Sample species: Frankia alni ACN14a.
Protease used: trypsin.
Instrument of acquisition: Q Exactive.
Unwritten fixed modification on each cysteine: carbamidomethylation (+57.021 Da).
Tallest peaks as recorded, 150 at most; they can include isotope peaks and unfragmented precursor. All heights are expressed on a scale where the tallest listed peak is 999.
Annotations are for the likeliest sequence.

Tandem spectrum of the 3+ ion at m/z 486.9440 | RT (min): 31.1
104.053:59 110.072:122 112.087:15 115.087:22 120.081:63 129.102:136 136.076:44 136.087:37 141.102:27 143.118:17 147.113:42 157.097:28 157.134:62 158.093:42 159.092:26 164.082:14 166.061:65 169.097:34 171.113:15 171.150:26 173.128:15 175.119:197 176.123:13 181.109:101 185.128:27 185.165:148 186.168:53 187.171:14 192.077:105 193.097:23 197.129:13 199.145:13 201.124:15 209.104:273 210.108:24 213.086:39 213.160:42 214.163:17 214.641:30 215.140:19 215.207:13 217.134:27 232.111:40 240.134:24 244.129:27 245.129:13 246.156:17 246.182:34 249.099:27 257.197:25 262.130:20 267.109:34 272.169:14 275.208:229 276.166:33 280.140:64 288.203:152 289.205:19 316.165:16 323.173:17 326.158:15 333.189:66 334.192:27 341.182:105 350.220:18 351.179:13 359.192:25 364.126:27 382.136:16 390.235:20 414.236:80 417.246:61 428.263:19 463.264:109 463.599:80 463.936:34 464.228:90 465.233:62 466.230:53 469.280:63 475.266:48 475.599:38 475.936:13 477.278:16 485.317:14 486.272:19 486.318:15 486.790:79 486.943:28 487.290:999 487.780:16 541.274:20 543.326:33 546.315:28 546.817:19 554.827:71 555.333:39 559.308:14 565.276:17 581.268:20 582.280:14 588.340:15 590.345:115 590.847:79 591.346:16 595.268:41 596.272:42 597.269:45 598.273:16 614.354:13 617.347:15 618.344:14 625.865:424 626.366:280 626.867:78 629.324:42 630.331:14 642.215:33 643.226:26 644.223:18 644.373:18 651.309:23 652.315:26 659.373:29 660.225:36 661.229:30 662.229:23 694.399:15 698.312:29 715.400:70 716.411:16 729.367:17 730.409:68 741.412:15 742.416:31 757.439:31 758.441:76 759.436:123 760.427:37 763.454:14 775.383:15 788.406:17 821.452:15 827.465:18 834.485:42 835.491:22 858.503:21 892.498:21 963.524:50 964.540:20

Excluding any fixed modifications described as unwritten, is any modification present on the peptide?
None to report.

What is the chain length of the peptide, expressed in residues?
Residues: 13.

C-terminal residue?
Arginine, i.e. R.

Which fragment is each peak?
175.12 is y1 +R; 288.20 is y2 +I; 417.25 is y3 +E; 629.32 is y5 +PD; 742.42 is y6 +I; 554.83 is y9^2 +PLR; 590.35 is y10^2 +A; 625.87 is y11^2 +A; 694.40 is y12^2 +H; 463.26 is y12^3; 209.10 is b2 +AH; 280.14 is b3 +A; 351.18 is b4 +A; 158.09 is y1-NH3; 546.32 is y9-NH3^2; 617.35 is y11-NH3^2; 262.13 is b3-H2O; 181.11 is a2; 486.94 is parent^3; 240.13 is int(AAP); 110.07 is imm(H); 112.09 is imm(R-NH3); 176.12 is y1 iso1; 210.11 is b2 iso1; 289.21 is y2 iso1; 463.60 is y12^3 iso1; 463.94 is y12^3 iso2; 546.82 is y9-NH3^2 iso1; 555.33 is y9^2 iso1; 590.85 is y10^2 iso1; 591.35 is y10^2 iso2; 626.37 is y11^2 iso1; 626.87 is y11^2 iso2; 630.33 is y5 iso1

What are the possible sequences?
AHAAPLRIPDEIR
Chance of being right: 99%
Close rivals: -
Likely also present: FPAAVQDVK (2+), giving 147.11 is y1; 245.13 is b2; 246.18 is y2; 316.17 is b3; 486.27 is b5; 659.37 is y6; 730.41 is y7; 827.47 is y8